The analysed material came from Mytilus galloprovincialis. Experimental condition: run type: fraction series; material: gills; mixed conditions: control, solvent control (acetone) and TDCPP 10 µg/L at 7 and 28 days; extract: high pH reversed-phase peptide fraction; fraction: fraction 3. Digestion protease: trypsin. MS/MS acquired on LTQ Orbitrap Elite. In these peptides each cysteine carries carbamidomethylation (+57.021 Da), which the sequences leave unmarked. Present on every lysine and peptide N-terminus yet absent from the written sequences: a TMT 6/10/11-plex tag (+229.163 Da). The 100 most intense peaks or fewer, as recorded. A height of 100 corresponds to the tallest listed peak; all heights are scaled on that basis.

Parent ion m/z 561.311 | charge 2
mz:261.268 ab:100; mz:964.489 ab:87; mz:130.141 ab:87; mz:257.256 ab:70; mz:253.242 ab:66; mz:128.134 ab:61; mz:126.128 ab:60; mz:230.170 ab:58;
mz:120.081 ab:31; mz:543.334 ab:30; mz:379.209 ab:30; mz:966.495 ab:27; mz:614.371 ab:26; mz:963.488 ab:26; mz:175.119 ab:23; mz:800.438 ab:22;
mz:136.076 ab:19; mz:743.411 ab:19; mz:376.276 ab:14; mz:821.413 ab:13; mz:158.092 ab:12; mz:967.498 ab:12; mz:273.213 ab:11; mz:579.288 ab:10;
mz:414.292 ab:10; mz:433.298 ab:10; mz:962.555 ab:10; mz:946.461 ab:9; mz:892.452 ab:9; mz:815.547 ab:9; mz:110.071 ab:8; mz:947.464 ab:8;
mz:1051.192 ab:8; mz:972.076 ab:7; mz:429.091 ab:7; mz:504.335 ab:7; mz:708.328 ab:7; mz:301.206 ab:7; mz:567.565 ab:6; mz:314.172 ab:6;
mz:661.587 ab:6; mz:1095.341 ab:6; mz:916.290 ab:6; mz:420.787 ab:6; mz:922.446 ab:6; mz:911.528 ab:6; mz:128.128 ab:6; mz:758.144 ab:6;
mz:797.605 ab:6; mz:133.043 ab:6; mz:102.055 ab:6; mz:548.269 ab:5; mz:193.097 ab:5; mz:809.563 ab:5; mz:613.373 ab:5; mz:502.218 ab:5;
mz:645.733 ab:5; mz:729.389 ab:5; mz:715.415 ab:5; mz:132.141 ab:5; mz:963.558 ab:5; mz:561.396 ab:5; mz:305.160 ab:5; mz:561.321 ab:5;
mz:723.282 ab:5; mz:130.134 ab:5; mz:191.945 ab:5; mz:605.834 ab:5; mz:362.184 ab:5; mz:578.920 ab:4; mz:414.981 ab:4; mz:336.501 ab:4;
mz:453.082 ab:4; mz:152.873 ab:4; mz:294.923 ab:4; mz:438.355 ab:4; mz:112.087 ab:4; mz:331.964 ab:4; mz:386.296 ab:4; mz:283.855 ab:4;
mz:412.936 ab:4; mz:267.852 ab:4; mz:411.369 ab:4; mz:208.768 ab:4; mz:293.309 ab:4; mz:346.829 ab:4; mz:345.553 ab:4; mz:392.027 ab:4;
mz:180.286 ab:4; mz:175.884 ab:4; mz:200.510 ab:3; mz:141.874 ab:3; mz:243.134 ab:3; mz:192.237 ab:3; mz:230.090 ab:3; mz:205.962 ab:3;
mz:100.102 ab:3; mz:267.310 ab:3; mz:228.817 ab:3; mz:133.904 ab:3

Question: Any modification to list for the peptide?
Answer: No modifications to list.

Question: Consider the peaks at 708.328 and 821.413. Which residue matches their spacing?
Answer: The difference is 113.085, which corresponds to leucine or isoleucine (L/I), residue mass 113.084.

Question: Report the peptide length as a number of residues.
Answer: The peptide has 8 residues.

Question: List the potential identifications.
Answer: {"ALEAEGFR": "99%"}

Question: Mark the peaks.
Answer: 102.06 imm(E) | 112.09 imm(R-NH3) | 120.08 imm(F) | 126.13 reporter ion | 128.13 reporter ion | 128.13 reporter ion | 130.13 reporter ion | 130.14 reporter ion | 158.09 y1-NH3 | 175.12 y1 | 230.17 intact tag | 273.21 a1 | 301.21 b1 | 305.16 y2-NH3 | 314.17 internal LEA | 362.18 y3-NH3 | 379.21 y3 | 386.30 a2 | 414.29 b2 | 543.33 b3 | 579.29 y5 | 614.37 b4 | 708.33 y6 | 715.42 a5 | 743.41 b5 | 800.44 b6 | 821.41 y7

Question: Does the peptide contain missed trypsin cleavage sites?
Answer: It has none.

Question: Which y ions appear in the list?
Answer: y1, y3, y5, y6 and y7.

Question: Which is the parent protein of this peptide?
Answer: Cysteine desulfurase (MGAL_10B085461, A0A8B6GZT3), residues 167 to 174.